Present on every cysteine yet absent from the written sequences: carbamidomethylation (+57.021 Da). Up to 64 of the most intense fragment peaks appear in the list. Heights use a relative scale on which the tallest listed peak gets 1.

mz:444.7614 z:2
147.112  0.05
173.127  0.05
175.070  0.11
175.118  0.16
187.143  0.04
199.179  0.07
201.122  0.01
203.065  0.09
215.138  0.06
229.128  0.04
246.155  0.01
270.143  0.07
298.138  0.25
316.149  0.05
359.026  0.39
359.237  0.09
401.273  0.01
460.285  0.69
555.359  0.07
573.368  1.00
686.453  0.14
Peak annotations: 175.118 [y1]; 246.155 [y2]; 359.237 [y3]; 460.285 [y4]; 573.368 [y5]; 686.453 [y6]; 203.065 [b2]; 316.149 [b3]; 229.128 [y2-NH3]; 555.359 [y5-H2O]; 298.138 [b3-H2O]; 175.070 [a2]; 173.127 [internal SI-CO]; 187.143 [internal LT-CO]; 201.122 [internal SI]; 215.138 [internal LT]
Top candidate: DSILTIAR
ID confidence: secure
Monoisotopic mass: 887.5076 Da
Mass error: +0.7 ppm
Bond coverage: 6 of 7
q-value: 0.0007
Neutral mass: 887.508 Da
Order not shown by the fragments: D1-S2

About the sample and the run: Proteins were subjected to digestion with trypsin. Instrument = Q Exactive.